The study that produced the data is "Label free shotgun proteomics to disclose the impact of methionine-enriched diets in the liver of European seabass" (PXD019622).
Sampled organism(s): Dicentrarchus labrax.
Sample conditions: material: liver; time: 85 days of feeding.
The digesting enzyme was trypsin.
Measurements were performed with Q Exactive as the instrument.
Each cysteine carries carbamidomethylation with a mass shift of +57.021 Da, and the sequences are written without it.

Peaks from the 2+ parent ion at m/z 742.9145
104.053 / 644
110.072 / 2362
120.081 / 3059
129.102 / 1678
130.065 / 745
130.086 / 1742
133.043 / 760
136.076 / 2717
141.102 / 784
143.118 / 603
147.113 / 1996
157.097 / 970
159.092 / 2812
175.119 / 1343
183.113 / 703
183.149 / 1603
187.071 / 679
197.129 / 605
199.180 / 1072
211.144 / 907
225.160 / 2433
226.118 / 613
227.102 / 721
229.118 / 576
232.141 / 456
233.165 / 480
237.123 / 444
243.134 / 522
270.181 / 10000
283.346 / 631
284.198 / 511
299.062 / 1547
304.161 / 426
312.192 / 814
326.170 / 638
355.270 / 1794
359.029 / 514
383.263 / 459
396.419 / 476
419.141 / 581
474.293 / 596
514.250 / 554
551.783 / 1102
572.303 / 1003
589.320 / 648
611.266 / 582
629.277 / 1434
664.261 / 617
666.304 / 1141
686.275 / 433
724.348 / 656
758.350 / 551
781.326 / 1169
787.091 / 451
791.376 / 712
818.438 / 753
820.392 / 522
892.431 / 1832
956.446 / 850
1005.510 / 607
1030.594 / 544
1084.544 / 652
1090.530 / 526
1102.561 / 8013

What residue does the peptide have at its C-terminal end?
K, that is, lysine.

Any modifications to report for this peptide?
No.

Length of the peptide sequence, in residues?
The peptide has 14 residues.

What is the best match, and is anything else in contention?
VGLIPLTSDDIVDK
Assignment confidence: very high, 99%
Close rivals: -

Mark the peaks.
147.113 is y1, 474.293 is y4, 589.320 is y5, 791.376 is y7, 892.431 is y8, 1005.510 is y9, 1102.561 is y10, 551.783 is y10 2+, 157.097 is b2, 270.181 is b3, 383.263 is b4, 130.086 is y1-NH3, 1084.544 is y10-H2O, 129.102 is a2, 355.270 is a4, 183.149 is internal IP-CO, 211.144 is internal IP, 229.118 is internal DI, 284.198 is internal GLI, 312.192 is internal PLT, 419.141 is internal TSDD, 514.250 is internal PLTSD, 629.277 is internal PLTSDD

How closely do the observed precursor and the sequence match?
Theoretical m/z = 742.9140, thus error = +0.7 ppm.

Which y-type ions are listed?
y1, y4, y5, y7, y8, y9 and y10.

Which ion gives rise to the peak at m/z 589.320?
The peak at m/z 589.320 is assigned to y5, which represents the last 5 residues (DIVDK), charge 1+.